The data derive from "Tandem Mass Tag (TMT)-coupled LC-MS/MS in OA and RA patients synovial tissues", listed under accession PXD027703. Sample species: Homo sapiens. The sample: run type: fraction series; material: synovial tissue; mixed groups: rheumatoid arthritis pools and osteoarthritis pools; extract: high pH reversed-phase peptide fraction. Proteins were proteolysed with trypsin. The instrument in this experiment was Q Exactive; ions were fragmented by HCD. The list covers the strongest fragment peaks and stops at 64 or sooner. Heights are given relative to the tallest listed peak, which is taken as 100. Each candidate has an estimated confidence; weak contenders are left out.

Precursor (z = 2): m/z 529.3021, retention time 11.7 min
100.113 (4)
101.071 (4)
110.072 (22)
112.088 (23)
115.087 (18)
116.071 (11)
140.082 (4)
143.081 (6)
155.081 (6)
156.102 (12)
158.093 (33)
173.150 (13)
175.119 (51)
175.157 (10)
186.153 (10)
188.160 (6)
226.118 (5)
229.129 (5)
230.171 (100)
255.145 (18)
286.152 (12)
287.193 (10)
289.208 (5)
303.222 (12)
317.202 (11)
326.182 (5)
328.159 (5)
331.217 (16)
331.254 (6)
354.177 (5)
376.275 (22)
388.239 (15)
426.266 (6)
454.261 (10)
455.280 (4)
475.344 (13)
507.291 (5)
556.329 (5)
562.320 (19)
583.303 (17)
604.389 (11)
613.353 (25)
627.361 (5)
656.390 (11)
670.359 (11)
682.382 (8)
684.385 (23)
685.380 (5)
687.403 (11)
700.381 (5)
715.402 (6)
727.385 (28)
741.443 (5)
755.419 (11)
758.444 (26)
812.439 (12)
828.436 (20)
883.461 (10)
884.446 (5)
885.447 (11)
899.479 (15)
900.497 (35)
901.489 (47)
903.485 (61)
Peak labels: 175.119 (y1 +R), 670.359 (y8), 727.385 (y9 +G), 331.217 (b1 +[+229.1629]-T), 388.239 (b2 +G), 556.329 (b4 +PA), 613.353 (b5 +G), 684.385 (b6 +A), 755.419 (b7 +A), 812.439 (b8 +G), 158.093 (y1-NH3), 229.129 (y2-NH3), 286.152 (y3-NH3), 303.222 (a1), 656.390 (a6), 226.118 (int(GPA)), 112.088 (imm(R-NH3)), 230.171 (intact tag)
Ranked matches:
  [+229.1629]-TGPAGAAGAR [0.99]
PTMs: a TMT 6/10/11-plex tag on the N-terminus | Molecular formula: C41[13C]4H77N14[15N]O14 | Calculated monoisotopic mass: 1056.5879 Da | Error: +1.7 ppm | Bonds covered: 8 of 9 | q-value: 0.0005 | From protein: Collagen alpha-1(II) chain (COL2A1, P02458) | Residues whose order the peaks leave open: P3-A4